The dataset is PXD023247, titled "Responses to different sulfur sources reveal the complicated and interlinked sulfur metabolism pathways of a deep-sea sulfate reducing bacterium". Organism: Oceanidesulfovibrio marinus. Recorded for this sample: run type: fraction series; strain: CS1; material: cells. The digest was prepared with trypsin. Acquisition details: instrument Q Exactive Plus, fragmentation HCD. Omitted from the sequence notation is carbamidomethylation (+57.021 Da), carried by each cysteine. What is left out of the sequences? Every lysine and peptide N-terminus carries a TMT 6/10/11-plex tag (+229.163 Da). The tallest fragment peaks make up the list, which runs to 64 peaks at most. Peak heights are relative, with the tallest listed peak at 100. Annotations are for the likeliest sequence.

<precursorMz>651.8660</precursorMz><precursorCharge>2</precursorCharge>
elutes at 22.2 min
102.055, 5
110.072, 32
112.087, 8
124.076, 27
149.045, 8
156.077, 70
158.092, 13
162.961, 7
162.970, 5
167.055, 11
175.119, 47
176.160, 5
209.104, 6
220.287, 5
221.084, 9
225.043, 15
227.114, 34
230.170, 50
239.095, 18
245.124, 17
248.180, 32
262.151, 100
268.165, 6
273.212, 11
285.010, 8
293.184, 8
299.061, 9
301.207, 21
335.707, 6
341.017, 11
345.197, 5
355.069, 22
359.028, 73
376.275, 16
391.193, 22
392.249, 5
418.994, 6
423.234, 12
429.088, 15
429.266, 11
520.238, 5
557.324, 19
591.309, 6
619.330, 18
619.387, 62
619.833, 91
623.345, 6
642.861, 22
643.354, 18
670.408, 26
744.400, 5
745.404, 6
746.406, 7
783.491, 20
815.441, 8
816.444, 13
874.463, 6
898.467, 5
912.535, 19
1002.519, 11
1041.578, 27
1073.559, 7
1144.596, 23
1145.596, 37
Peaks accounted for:
m/z 175.119: y1
m/z 262.151: y2
m/z 391.193: y3
m/z 520.238: y4
m/z 746.406: y6
m/z 874.463: y7
m/z 1002.519: y8
m/z 301.207: b1
m/z 429.266: b2
m/z 557.324: b3
m/z 670.408: b4
m/z 783.491: b5
m/z 912.535: b6
m/z 1041.578: b7
m/z 158.092: y1-NH3
m/z 245.124: y2-NH3
m/z 273.212: a1
m/z 642.861: p-H2O++
m/z 643.354: p-NH3++
m/z 102.055: imm. E
m/z 112.087: imm. R-NH3
m/z 230.170: intact tag
Candidates:
- AQQLIEESR	almost certain
Chemical formula: C52[13C]4H96N15[15N]O19 | Calculated monoisotopic mass: 1301.7142 Da | Mass error: +2.5 ppm | Intensity explained: 39% | Cleavages seen: 8 of 8